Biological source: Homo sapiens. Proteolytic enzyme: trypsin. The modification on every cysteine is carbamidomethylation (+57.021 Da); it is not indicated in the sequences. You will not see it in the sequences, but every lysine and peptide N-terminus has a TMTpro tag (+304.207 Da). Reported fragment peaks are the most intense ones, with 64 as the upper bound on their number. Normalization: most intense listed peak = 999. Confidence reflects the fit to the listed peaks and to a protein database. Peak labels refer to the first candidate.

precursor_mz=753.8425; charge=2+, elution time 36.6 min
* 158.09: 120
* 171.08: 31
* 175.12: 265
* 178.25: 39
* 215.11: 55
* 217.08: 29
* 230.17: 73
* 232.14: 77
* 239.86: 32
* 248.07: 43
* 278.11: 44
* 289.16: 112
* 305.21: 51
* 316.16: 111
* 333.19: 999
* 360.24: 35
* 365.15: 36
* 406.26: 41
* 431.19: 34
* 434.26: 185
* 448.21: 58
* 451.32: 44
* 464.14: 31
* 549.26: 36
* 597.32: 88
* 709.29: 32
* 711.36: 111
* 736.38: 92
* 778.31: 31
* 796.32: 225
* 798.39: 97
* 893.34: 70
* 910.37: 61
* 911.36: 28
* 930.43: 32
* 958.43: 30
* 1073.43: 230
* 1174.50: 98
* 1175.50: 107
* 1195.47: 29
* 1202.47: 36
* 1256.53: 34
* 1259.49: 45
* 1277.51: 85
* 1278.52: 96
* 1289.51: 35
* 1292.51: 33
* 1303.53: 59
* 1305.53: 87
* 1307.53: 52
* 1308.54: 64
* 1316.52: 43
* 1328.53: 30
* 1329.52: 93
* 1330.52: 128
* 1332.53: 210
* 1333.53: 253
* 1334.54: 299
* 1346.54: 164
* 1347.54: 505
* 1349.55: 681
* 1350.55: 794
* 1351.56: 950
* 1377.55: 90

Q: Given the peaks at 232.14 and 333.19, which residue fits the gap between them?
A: Subtraction gives 101.05, which matches the residue mass of threonine (T) (101.05).

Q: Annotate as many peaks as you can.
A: 158.09 y1-NH3; 175.12 y1; 215.11 y2-NH3; 232.14 y2; 305.21 whole tag; 316.16 y3-NH3; 333.19 y3; 365.15 internal YNS; 406.26 a1; 431.19 y4-NH3; 434.26 b1; 448.21 y4; 464.14 internal SCTD; 549.26 y5; 597.32 b2; 709.29 y6; 711.36 b3; 778.31 y7-H2O; 796.32 y7; 798.39 b4; 893.34 y8-NH3; 910.37 y8; 930.43 a5; 958.43 b5; 1073.43 y9; 1174.50 b7; 1175.50 b7 M+1

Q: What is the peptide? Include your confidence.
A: EYNSCTDTGR (99%)